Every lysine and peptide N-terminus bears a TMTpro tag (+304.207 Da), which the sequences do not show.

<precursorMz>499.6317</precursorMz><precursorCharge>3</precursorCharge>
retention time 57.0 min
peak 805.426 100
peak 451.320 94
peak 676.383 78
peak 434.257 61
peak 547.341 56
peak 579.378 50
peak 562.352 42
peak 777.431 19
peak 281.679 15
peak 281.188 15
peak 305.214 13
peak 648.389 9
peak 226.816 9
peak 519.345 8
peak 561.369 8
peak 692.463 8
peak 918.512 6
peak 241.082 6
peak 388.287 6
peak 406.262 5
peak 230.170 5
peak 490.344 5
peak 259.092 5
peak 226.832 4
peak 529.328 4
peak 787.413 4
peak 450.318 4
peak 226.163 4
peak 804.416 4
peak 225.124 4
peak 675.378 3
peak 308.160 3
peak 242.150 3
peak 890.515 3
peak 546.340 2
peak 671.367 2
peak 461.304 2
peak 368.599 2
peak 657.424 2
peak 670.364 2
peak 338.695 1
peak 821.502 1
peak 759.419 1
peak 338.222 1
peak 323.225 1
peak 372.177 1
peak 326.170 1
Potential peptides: {"ELEELQK": "50%", "EIEELQK": "50%"}
The I/L forms fit the peaks equally well.
Neutral mass: 1495.873 Da
Peak labels under the best match:
ion	m/z
b4	805.426
y1	451.320
b3	676.383
b1	434.257
b2	547.341
y2	579.378
y2-NH3	562.352
a4	777.431
y2-NH3 2+	281.679
cleaved tag	305.214
a3	648.389
a2	519.345
y2-H2O	561.369
y3	692.463
b5	918.512
int. EE-H2O	241.082
a1	406.262
int. EE	259.092
b2-H2O	529.328
b4-H2O	787.413
y1 2+	226.163
int. LQ	242.150
a5	890.515
y4	821.502
y3-NH3 2+	338.222
int. LEE	372.177

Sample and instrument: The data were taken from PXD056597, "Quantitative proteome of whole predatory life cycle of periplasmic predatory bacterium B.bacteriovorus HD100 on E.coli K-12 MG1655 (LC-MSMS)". Sample: Bdellovibrio bacteriovorus HD100. The sample: strain: HD100 and K-12 MG1655; material: cell pellet; genotype: wild type; medium: Ca/HEPES buffer. Cleaved with trypsin. Measured on Orbitrap Fusion Lumos.